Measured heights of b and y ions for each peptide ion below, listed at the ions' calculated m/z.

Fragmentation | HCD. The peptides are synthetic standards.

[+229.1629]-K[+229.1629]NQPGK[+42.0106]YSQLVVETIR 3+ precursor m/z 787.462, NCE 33
175.1190 : 30 [y1] / 288.2030 : 4 [y2]
294.2177 : 6 [b1++] / 351.2392 : 16 [b2++]
389.2507 : 25 [y3] / 415.2684 : 89 [b3++]
463.7948 : 7 [b4++] / 492.3055 : 15 [b5++]
518.2933 : 14 [y4] / 577.3583 : 100 [b6++]
587.4281 : 8 [b1] / 617.3617 : 27 [y5]
658.8900 : 53 [b7++] / 701.4710 : 9 [b2]
702.4060 : 34 [b8++] / 716.4301 : 35 [y6]
766.4276 : 81 [y13++] / 822.9773 : 49 [b10++]
829.5296 : 54 [b3] / 872.5115 : 31 [b11++]
922.0457 : 9 [b12++] / 957.5728 : 15 [y8]
983.6038 : 4 [b5] / 986.5670 : 11 [b13++]
1037.0908 : 2 [b14++] / 1044.6047 : 35 [y9]
1093.6329 : 7 [b15++] / 1153.7094 : 5 [b6]
1207.6681 : 27 [y10] / 1316.7727 : 2 [b7]
1377.7737 : 4 [y11] / 1434.7952 : 5 [y12]
1531.8633 : 15 [b9]

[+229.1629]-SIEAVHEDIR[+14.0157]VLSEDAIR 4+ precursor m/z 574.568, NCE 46
175.1190 : 49 [y1] / 288.2030 : 4 [y2]
317.2022 : 35 [b1] / 359.2401 : 46 [y3]
430.2863 : 37 [b2] / 433.7503 : 4 [b6++]
434.2455 : 1 [y11+++] / 465.2594 : 1 [b10+++]
474.2671 : 9 [y4] / 498.2822 : 1 [b11+++]
522.9460 : 3 [y13+++] / 536.8091 : 1 [y9++]
555.7851 : 8 [b8++] / 559.3289 : 100 [b3]
593.3511 : 38 [y10++] / 603.3097 : 2 [y5]
630.3660 : 61 [b4] / 650.8646 : 4 [y11++]
690.3417 : 12 [y6] / 715.3859 : 6 [y12++]
729.4344 : 15 [b5] / 783.9153 : 3 [y13++]
803.4258 : 10 [y7] / 902.4942 : 9 [y8]

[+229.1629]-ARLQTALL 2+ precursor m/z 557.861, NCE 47
132.1019 : 56 [y1] / 245.1860 : 41 [y2]
301.2073 : 39 [b1] / 316.2231 : 5 [y3]
349.7292 : 49 [b4++] / 400.2530 : 100 [b5++]
435.7716 : 54 [b6++] / 457.3084 : 31 [b2]
492.3136 : 7 [b7++] / 570.3925 : 73 [b3]
698.4510 : 10 [b4] / 799.4988 : 36 [b5]
870.5359 : 15 [b6]

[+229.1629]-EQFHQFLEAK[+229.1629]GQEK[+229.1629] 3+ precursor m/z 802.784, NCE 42
359.2128 : 85 [b1] / 376.2757 : 73 [y1]
386.2030 : 17 [b4++] / 450.2323 : 25 [b5++]
487.2714 : 100 [b2] / 505.3183 : 24 [y2]
523.7665 : 5 [b6++] / 559.8503 : 10 [y6++]
624.3716 : 5 [y7++] / 633.3769 : 9 [y3]
634.3398 : 71 [b3] / 680.9136 : 5 [y8++]
690.3984 : 45 [y4] / 771.3987 : 47 [b4]
887.4880 : 6 [b11++] / 899.4573 : 28 [b5]
1046.5258 : 14 [b6] / 1118.6934 : 5 [y6]
1159.6097 : 7 [b7] / 1247.7360 : 6 [y7]
1288.6523 : 8 [b8]

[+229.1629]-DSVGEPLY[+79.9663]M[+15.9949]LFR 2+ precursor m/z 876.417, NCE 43
175.1190 : 53 [y1] / 322.1874 : 19 [y2]
345.1971 : 67 [b1] / 432.2292 : 54 [b2]
435.2714 : 14 [y3] / 531.2976 : 34 [b3]
588.3190 : 33 [b4] / 717.3616 : 100 [b5]
814.4144 : 13 [b6] / 927.4985 : 22 [b7]
1035.4733 : 1 [y7] / 1170.5282 : 5 [b8]

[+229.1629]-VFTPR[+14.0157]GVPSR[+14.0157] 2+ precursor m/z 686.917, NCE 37
189.1346 : 100 [y1] / 329.2386 : 44 [b1]
373.2194 : 13 [y3] / 398.7430 : 12 [y7++]
449.2669 : 5 [y8++] / 451.2765 : 3 [b6++]
476.3070 : 23 [b2] / 529.3093 : 16 [y5]
577.3547 : 35 [b3] / 592.8531 : 9 [b9++]
796.4788 : 4 [y7] / 1044.5948 : 5 [y9]
1184.6989 : 20 [b9]

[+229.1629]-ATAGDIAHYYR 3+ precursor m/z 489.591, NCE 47
175.1190 : 59 [y1] / 301.2073 : 44 [b1]
319.6559 : 26 [y4++] / 338.1823 : 26 [y2]
355.1745 : 2 [y5++] / 402.2550 : 40 [b2]
473.2921 : 22 [b3] / 501.2456 : 46 [y3]
530.3136 : 26 [b4] / 638.3045 : 16 [y4]
645.3405 : 100 [b5] / 709.3416 : 11 [y5]
758.4246 : 5 [b6] / 822.4257 : 2 [y6]
829.4617 : 2 [b7] / 994.4741 : 1 [y8]

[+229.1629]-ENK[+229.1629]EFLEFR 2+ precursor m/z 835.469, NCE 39
175.1190 : 77 [y1] / 322.1874 : 100 [y2]
359.2128 : 34 [b1] / 451.2299 : 9 [y3]
473.2557 : 22 [b2] / 480.2817 : 23 [b4++]
553.8160 : 18 [b5++] / 564.3140 : 8 [y4]
610.3580 : 8 [b6++] / 656.3666 : 4 [y8++]
674.8793 : 5 [b7++] / 711.3824 : 22 [y5]
748.4135 : 8 [b8++] / 830.5136 : 9 [b3]
840.4250 : 6 [y6] / 959.5562 : 18 [b4]
1106.6246 : 8 [b5] / 1219.7087 : 3 [b6]
1311.7258 : 8 [y8] / 1348.7513 : 4 [b7]

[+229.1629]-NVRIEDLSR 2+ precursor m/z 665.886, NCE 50
175.1190 : 100 [y1] / 262.1510 : 13 [y2]
344.2131 : 63 [b1] / 375.2350 : 47 [y3]
421.2583 : 4 [b5++] / 443.2816 : 34 [b2]
478.7718 : 10 [b6++] / 490.2620 : 7 [y4]
599.3827 : 7 [b3] / 619.3046 : 2 [y5]
732.3887 : 4 [y6] / 841.5093 : 6 [b5]
956.5363 : 7 [b6]

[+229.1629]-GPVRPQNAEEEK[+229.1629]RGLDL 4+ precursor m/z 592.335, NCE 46
132.1019 : 14 [y1] / 247.1288 : 14 [y2]
287.1917 : 100 [b1] / 320.2106 : 26 [b4++]
368.7370 : 1 [b5++] / 384.2444 : 14 [b2]
432.7663 : 12 [b6++] / 465.8003 : 12 [y6++]
483.3128 : 45 [b3] / 489.7878 : 25 [b7++]
525.3063 : 15 [b8++] / 530.3217 : 7 [y7++]
573.3355 : 4 [y5] / 589.8276 : 23 [b9++]
594.8429 : 5 [y8++] / 598.6685 : 10 [b12+++]
654.3489 : 18 [b10++] / 659.3642 : 4 [y9++]
661.6989 : 4 [y15+++] / 669.7094 : 6 [b14+++]
694.0498 : 16 [y16+++] / 694.8828 : 4 [y10++]
718.8702 : 13 [b11++] / 751.9042 : 7 [y11++]
864.4599 : 7 [y13++]

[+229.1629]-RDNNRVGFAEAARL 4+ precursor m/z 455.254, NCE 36
132.1019 : 15 [y1] / 193.6393 : 13 [b1++]
251.1528 : 34 [b2++] / 288.2030 : 11 [y2]
295.8333 : 25 [b5+++] / 308.1742 : 9 [b3++]
347.8632 : 13 [b7+++] / 359.2401 : 40 [y3]
365.1957 : 17 [b4++] / 386.2713 : 6 [b1]
396.8860 : 11 [b8+++] / 420.5651 : 23 [b9+++]
430.2773 : 100 [y4] / 443.2462 : 8 [b5++]
463.5793 : 72 [b10+++] / 487.2583 : 32 [b11+++]
501.2982 : 9 [b2] / 510.9373 : 13 [b12+++]
521.2912 : 9 [b7++] / 559.3198 : 55 [y5]
594.8254 : 11 [b8++] / 602.3333 : 2 [y11++]
615.3412 : 2 [b3] / 630.3569 : 36 [y6]
659.3547 : 6 [y12++] / 694.8652 : 38 [b10++]
716.8682 : 9 [y13++] / 729.3841 : 6 [b4]
730.3838 : 11 [b11++] / 765.9023 : 2 [b12++]
777.4254 : 4 [y7] / 834.4468 : 8 [y8]

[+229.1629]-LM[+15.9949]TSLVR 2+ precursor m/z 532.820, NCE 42
175.1190 : 100 [y1] / 274.1874 : 3 [y2]
343.2543 : 21 [b1] / 387.2714 : 3 [y3]
474.3035 : 24 [y4] / 490.2897 : 2 [b2]
575.3511 : 8 [y5] / 591.3373 : 2 [b3]
678.3694 : 8 [b4] / 722.3865 : 3 [y6]
791.4534 : 4 [b5]